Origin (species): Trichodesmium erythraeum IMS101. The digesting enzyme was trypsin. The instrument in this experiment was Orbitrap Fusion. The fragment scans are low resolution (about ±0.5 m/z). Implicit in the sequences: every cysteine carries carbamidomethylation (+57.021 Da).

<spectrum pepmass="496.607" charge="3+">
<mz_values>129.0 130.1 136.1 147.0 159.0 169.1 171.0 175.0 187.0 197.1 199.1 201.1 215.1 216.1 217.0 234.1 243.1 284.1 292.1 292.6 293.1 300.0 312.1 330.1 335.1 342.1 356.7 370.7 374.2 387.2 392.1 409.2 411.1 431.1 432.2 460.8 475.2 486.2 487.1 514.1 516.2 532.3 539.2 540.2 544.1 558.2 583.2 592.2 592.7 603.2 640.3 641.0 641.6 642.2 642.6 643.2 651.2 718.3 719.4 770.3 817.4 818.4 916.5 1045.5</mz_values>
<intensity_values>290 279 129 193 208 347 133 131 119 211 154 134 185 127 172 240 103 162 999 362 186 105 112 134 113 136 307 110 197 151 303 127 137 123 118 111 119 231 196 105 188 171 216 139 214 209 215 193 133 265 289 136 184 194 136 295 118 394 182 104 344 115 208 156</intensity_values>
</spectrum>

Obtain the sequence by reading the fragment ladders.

The neutral mass calculated from the precursor m/z 496.607 and charge 3+ is 1486.799 Da.

y series read C-terminus first; origin at water plus a proton (19.018):
y1 147.0: +128.0 = K/Q
y(n) 431.1: +284.1 = possibly F + H, or H + M(+15.99), or K/Q + R
y(n) 532.3: +101.2 = T
y(n) 603.2: +70.9 = A
y(n) 718.3: +115.1 = D
y(n) 817.4: +99.1 = V
y(n) 916.5: +99.1 = V
y(n) 1045.5: +129.0 = E
Last y -> MH+ (whole peptide): 442.3 = a gap, not read here

b ions read from the N-terminal end; the starting point is a proton (1.007):
b2 201.1: +200.1 = possibly A + E, or L/I + S, or T + V
b3 330.1: +129.0 = E
b(n) 770.3: +440.2 = a gap, not read here

Between the cleavages of b 330.1 and y 1045.5, by the precursor mass: 113.2 = L/I

Sequence with mass gaps: (200.1 Da)ELEVVDAT(284.1 Da)(K/Q). Any L could be I.

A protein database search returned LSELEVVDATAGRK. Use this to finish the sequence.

200.1 = LS (calculated 200.116)
284.1 = AGR (calculated 284.160)
Total: 1486.799 Da calculated, 1486.799 Da from the precursor.

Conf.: firm, 99%
Ions assigned: 129.0 -> y1-H2O | 147.0 -> y1 | 201.1 -> b2 | 312.1 -> b3-H2O | 330.1 -> b3 | 342.1 -> y3-H2O | 409.2 -> y8(2+) | 431.1 -> y4 | 532.3 -> y5 | 603.2 -> y6 | 718.3 -> y7 | 719.4 -> y7 iso1 | 770.3 -> b7 | 817.4 -> y8 | 818.4 -> y8 iso1 | 916.5 -> y9 | 1045.5 -> y10